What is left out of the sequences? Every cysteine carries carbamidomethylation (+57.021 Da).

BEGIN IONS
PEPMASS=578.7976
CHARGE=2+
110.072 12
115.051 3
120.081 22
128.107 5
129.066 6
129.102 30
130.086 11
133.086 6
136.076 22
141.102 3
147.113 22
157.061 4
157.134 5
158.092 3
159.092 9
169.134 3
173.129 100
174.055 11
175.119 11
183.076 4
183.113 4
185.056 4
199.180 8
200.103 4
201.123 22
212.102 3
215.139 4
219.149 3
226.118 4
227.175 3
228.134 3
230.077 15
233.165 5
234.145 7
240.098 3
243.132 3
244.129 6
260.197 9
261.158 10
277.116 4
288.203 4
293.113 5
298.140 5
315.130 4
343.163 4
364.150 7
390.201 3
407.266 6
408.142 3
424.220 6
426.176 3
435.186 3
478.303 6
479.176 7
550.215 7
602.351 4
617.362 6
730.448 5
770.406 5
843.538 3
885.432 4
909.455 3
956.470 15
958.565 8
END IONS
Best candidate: TVADYEAFLK [secure, 99%]
Modified residues: none; Calculated mass: 1155.5812 Da; Share of listed intensity explained: 58%; Backbone bonds with an ion: 7 of 9; Neutral mass: 1155.581 Da; Residues the ladder does not order: T1-V2, Y5-E6
Explained peaks: 120.08 -> imm F, 129.10 -> y1-H2O, 130.09 -> y1-NH3, 136.08 -> imm Y, 147.11 -> y1, 173.13 -> a2, 183.11 -> b2-H2O, 201.12 -> b2, 233.17 -> internal FL-CO, 260.20 -> y2, 261.16 -> internal FL, 293.11 -> internal YE, 364.15 -> internal YEA, 407.27 -> y3, 408.14 -> internal DYE, 478.30 -> y4, 479.18 -> internal ADYE, 770.41 -> y6, 885.43 -> y7, 956.47 -> y8

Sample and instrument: Species in the dataset: Spodoptera frugiperda and Trichoplusia ni. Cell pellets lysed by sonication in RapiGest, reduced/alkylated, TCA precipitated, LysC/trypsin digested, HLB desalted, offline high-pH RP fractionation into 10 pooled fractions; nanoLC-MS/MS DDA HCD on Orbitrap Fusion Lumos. Experimental condition: strain: Sf21; material: cells; extract: tryptic peptides, high pH reversed-phase prefractionated; method: MaxQuant Andromeda peak list, HCD FTMS. The proteins were cleaved with trypsin. Fragment m/z values are singly charged equivalents where a charge could be assigned, and as recorded otherwise.